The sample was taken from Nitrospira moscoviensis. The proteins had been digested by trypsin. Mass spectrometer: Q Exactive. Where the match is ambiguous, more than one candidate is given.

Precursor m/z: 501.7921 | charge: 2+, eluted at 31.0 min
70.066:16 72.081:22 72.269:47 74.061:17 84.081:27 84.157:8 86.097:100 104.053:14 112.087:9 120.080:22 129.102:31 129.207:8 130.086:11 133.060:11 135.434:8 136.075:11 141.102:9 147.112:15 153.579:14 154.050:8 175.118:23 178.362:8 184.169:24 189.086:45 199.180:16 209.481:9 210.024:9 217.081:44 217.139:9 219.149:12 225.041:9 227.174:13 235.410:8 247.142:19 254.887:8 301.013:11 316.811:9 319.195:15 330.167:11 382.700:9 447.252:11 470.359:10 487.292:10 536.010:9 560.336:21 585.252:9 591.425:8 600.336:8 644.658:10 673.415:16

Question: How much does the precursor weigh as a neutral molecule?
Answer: Evaluating 2 × (m/z − 1.00728) gives 1001.570 Da.

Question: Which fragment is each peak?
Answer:
86.097 → immonium L/I
189.086 → a2
217.081 → b2
129.102 → y1-H2O
84.081 → immonium K-NH3
560.336 → y5
74.061 → immonium T
673.415 → y6
147.112 → y1
319.195 → y3
330.167 → b3
447.252 → y4
130.086 → y1-NH3

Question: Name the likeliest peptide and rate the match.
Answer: SEIILQATK (confident, 99%)

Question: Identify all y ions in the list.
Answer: y1, y3, y4, y5 and y6.